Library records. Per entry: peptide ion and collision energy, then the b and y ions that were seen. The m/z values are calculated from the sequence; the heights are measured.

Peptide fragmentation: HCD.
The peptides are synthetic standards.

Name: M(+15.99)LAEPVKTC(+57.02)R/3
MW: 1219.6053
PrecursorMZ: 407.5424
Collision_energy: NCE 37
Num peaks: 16
175.1190 26 y1
261.1267 8 b2
282.6497 8 y4^2+
332.1840 4 y5^2+
335.1496 21 y2
380.7104 37 y6^2+
393.2149 1 b7^2+
436.1973 91 y3
461.2065 1 b4
480.7502 3 y8^2+
537.2922 1 y9^2+
564.2922 100 y4
663.3607 34 y5
760.4134 46 y6
889.4560 3 y7
960.4931 1 y8

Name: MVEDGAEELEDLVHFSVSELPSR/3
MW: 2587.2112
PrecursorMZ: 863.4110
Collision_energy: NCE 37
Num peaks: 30
175.1190 25 y1
231.1162 90 b2
262.1510 5 y2
359.2037 79 y3
360.1588 11 b3
472.2878 63 y4
475.1857 7 b4
579.7988 28 y10^2+
601.3304 10 y5
603.2443 2 b6
629.3329 4 y11^2+
685.8750 6 y12^2+
688.3624 40 y6
743.3884 4 y13^2+
787.4308 21 y7
807.9097 5 y14^2+
861.3295 2 b8
864.4518 8 y15^2+
874.4629 77 y8
928.9731 3 y16^2+
993.4944 5 y17^2+
1021.5313 82 y9
1057.5237 3 y19^2+
1158.5902 100 y10
1257.6586 36 y11
1370.7427 14 y12
1485.7697 15 y13
1614.8123 12 y14
1727.8962 5 y15
1856.9388 2 y16

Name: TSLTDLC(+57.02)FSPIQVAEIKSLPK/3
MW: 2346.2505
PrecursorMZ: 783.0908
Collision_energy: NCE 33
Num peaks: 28
147.1128 18 y1
189.0870 45 b2
244.1656 100 y2
302.1711 21 b3
357.2496 11 y3
403.2187 17 b4
444.2816 23 y4
518.2457 13 b5
556.8373 12 y10^2+
572.3766 24 y5
631.3297 9 b6
661.9058 64 y12^2+
685.4607 18 y6
705.4218 57 y13^2+
778.9560 31 y14^2+
814.5033 22 y7
858.9713 42 y15^2+
885.5404 55 y8
915.5133 23 y16^2+
973.0268 21 y17^2+
984.6088 49 y9
1023.5507 29 y18^2+
1080.0927 10 y19^2+
1112.6674 37 y10
1225.7515 9 y11
1322.8042 78 y12
1409.8362 35 y13
1556.9047 11 y14